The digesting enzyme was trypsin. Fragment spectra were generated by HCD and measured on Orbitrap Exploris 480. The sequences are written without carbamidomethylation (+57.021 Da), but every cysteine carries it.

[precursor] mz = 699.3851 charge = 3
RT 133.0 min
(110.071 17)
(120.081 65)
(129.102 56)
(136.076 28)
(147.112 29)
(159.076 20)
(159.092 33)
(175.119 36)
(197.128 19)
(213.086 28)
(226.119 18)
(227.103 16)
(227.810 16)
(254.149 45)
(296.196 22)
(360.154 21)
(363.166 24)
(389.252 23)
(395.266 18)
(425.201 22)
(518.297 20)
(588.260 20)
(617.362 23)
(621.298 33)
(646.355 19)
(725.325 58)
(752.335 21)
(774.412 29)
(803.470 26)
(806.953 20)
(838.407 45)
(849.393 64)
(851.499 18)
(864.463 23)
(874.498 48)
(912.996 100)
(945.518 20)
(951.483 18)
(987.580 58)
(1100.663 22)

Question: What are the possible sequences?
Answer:
1) ASLPDFLDHIIASVVENKK (confidence 99%)

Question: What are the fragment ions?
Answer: immonium H 110.071, immonium F 120.081, y1-H2O 129.102, y1 147.112, b2 159.076, int PD 213.086, b3-H2O 254.149, int PDF 360.154, y3 389.252, y4 518.297, y5 617.362, int PDFLDH 725.325, y7 803.470, y14^2+ 806.953, y15^2+ 864.463, y8 874.498, y16^2+ 912.996, y9 987.580, y10 1100.663

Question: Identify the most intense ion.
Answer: m/z: 912.996 | Ion: y16^2+ | Description: the last 16 residues (PDFLDHIIASVVENKK), charge 2+